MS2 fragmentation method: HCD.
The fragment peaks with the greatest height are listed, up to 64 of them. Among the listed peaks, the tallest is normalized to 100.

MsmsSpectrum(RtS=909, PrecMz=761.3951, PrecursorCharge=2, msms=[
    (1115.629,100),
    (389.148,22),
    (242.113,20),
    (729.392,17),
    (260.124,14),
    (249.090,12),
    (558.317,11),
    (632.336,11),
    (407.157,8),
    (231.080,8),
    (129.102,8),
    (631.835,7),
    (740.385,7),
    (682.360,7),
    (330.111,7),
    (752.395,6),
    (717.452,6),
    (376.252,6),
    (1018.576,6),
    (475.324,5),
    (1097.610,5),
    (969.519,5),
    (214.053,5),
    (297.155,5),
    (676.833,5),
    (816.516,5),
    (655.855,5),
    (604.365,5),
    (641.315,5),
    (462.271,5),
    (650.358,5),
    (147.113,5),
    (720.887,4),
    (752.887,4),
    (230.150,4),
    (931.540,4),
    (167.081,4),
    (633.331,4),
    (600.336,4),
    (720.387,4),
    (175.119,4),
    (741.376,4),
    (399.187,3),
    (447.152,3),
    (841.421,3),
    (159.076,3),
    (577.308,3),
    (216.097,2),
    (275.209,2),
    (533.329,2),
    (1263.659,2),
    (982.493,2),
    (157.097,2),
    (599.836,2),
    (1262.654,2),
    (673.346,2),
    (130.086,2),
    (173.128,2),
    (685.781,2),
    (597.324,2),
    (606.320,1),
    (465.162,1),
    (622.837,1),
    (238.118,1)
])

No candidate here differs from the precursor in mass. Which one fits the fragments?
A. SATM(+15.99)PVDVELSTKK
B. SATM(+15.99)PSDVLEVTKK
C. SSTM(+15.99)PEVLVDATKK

B, peptide SATM(+15.99)PSDVLEVTKK. Counting the matched b and y ions gives 12 for A, 17 for B and 3 for C.

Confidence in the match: 99%
Annotation:
147.113 → y1
275.209 → y2
376.252 → y3
475.324 → y4
604.365 → y5
717.452 → y6
816.516 → y7
931.540 → y8
1018.576 → y9
1115.629 → y10
558.317 → y10^2
1262.654 → y11
631.835 → y11^2
682.360 → y12^2
159.076 → b2
260.124 → b3
407.157 → b4
129.102 → y1-18
130.086 → y1-17
1097.610 → y10-18
599.836 → y11-64^2
650.358 → y12-64^2
242.113 → b3-18
389.148 → b4-18
729.392 → precursor-64^2
752.395 → precursor-18^2
752.887 → precursor-17^2
230.150 → int TK
231.080 → int TM(+15.99)-18
249.090 → int TM(+15.99)
399.187 → int PSDV
447.152 → int M(+15.99)PSD
641.315 → int PSDVLE
632.336 → y11^2 M+1
1263.659 → y11 M+1